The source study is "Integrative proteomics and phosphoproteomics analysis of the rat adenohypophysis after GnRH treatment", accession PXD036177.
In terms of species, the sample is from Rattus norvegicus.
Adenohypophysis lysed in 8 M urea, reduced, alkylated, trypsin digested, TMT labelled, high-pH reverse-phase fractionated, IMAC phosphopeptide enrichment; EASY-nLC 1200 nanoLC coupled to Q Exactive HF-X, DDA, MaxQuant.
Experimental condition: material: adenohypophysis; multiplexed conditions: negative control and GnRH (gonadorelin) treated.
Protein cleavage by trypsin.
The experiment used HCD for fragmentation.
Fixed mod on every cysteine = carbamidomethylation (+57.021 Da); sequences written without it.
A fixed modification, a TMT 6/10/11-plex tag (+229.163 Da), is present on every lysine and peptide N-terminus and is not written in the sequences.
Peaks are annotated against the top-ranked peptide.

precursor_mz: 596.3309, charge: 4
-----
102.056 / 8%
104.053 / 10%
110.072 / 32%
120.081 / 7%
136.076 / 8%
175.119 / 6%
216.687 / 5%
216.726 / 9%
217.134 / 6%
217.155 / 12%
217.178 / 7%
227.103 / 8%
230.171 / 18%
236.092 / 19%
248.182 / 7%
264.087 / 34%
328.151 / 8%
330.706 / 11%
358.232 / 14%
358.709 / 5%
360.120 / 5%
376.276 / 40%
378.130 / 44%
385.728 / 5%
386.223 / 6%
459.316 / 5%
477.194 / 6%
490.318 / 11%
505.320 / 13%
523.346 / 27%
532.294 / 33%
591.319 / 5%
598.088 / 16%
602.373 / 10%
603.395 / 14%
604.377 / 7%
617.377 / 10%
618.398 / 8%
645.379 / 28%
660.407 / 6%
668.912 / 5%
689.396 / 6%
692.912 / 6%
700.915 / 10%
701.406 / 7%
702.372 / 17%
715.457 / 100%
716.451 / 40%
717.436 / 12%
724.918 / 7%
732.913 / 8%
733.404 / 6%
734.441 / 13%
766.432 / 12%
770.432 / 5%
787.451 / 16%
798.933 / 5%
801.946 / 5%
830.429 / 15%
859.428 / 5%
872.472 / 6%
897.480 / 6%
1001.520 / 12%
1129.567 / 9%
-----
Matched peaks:
376.28  y1+ +K
689.40  y9++
732.91  y10++ +S
532.29  b4+
645.38  b5+ +I
787.45  b7+ +AA
459.32  y2-CH4SO+
700.92  y10-CH4SO++
102.06  Imm-E
104.05  Imm-M
230.17  intact tag
Proposed sequence: SGTGIAAMSVM[Oxidation]RPELIM[Oxidation]K
Confidence in the match: leaning, 80%
Could also be: SGTGIAAM[Oxidation]SVMRPELIM[Oxidation]K (doubtful, 5%); another sequence or form (doubtful, 15%)